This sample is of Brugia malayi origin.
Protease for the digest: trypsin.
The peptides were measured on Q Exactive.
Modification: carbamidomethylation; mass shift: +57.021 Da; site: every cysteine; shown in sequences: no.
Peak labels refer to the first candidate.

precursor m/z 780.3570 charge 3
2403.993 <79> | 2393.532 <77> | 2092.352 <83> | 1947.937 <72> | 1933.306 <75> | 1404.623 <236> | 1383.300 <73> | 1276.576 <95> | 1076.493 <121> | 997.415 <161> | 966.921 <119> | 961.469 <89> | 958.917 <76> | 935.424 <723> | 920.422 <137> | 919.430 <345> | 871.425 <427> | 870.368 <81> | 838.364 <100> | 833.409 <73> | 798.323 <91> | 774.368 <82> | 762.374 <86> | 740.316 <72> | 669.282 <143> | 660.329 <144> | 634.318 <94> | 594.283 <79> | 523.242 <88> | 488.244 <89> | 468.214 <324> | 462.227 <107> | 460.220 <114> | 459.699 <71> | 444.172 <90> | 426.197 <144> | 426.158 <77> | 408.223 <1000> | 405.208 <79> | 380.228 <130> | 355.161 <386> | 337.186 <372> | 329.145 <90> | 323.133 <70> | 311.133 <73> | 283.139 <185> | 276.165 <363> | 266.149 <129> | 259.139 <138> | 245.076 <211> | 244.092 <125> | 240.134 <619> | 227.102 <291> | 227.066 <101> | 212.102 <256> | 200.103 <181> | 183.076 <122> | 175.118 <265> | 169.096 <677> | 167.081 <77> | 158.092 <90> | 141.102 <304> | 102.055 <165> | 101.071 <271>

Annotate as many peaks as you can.
175.12 is y1 +R, 276.17 is y2 +T, 405.21 is y3 +E, 838.36 is y7, 935.42 is y8 +P, 468.21 is y8++, 169.10 is b2 +PA, 266.15 is b3 +P, 337.19 is b4 +A, 408.22 is b5 +A, 634.32 is b7 +PE, 762.37 is b8 +Q, 833.41 is b9 +A, 961.47 is b10 +Q, 1076.49 is b11 +D, 1276.58 is b13 +EA, 1404.62 is b14 +Q, 158.09 is y1-NH3, 259.14 is y2-NH3, 488.24 is y4-CH4SO, 660.33 is y6-CH4SO, 774.37 is y7-CH4SO, 871.43 is y8-CH4SO, 459.70 is y8-NH3++, 523.24 is y9-H2O++, 141.10 is a2, 380.23 is a5, 200.10 is int(QA), 212.10 is int(PN), 227.07 is int(DE-H2O), 227.10 is int(PE), 240.13 is int(APA), 244.09 is int(QD), 245.08 is int(DE), 283.14 is int(PNA), 311.13 is int(EQA-H2O), 329.15 is int(EQA), 355.16 is int(PEQ), 426.20 is int(APEQ), 444.17 is int(AQDE), 594.28 is int(PAAPEQ), 669.28 is int(PEQAQD), 101.07 is immonium Q, 102.06 is immonium E

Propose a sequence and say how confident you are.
{"PAPAAPEQAQDEAQPNATM(ox)ETR": 0.99}